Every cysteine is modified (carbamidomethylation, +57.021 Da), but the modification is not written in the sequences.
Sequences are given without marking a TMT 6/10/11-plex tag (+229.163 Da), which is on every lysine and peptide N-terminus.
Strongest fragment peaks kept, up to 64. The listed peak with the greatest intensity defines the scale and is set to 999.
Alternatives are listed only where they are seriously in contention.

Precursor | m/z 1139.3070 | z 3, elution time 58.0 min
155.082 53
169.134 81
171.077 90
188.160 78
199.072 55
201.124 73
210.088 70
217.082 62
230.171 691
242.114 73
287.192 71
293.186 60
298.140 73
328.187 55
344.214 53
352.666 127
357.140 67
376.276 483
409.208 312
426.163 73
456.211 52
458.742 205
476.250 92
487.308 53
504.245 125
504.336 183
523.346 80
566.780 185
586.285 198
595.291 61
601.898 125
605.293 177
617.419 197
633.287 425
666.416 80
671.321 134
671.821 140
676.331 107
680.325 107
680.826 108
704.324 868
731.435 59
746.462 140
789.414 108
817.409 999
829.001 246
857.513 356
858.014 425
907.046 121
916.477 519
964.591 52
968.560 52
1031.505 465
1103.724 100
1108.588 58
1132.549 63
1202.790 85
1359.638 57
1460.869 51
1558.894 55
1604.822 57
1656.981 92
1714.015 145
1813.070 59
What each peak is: 376.28 is y1 +K, 504.34 is y2 +Q, 617.42 is y3 +L, 746.46 is y4 +E, 1103.72 is y5 +K, 1202.79 is y6 +V, 601.90 is y6²⁺, 666.42 is y7²⁺ +E, 1460.87 is y8 +E, 1656.98 is y10 +PV, 829.00 is y10²⁺, 1714.02 is y11 +G, 857.51 is y11²⁺, 1813.07 is y12 +V, 907.05 is y12²⁺, 287.19 is b1 +G, 344.21 is b2 +G, 504.25 is b3 +C, 633.29 is b4 +E, 704.32 is b5 +A, 817.41 is b6 +I, 916.48 is b7 +V, 1031.51 is b8 +D, 1132.55 is b9 +T, 487.31 is y2-NH3, 1359.64 is b12-H2O, 476.25 is a3, 605.29 is a4, 676.33 is a5, 789.41 is a6, 155.08 is internal GP, 199.07 is internal DT-H2O, 201.12 is internal SL, 217.08 is internal DT, 328.19 is internal IVD, 230.17 is cleaved tag, 858.01 is y11²⁺ isotope
What it could be:
1. GGCEAIVDTGTSLLVGPVEEVKELQK (99%)
Mods: only the fixed ones | Formula: C141[13C]12H258N33[15N]3O48S | Monoisotopic mass: 3414.8889 Da | Precursor mass error: +3.0 ppm | Share of listed intensity explained: 75% | Bond coverage: 20 of 25 | Neutral mass: 3414.899 Da

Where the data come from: The sample derives from Mus musculus. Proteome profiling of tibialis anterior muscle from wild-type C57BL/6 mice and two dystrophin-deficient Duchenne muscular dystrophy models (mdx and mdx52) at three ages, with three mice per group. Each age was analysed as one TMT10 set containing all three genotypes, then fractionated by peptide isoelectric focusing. Experimental condition: strain: C57BL/6 background; material: tibialis anterior muscle; health: mixed: healthy and Duchenne muscular dystrophy models; multiplexed genotypes: wild type, mdx, mdx52 (3 mice each); fraction: IEF fraction 32. Proteolysis: trypsin. Spectra were recorded on Q Exactive using HCD fragmentation.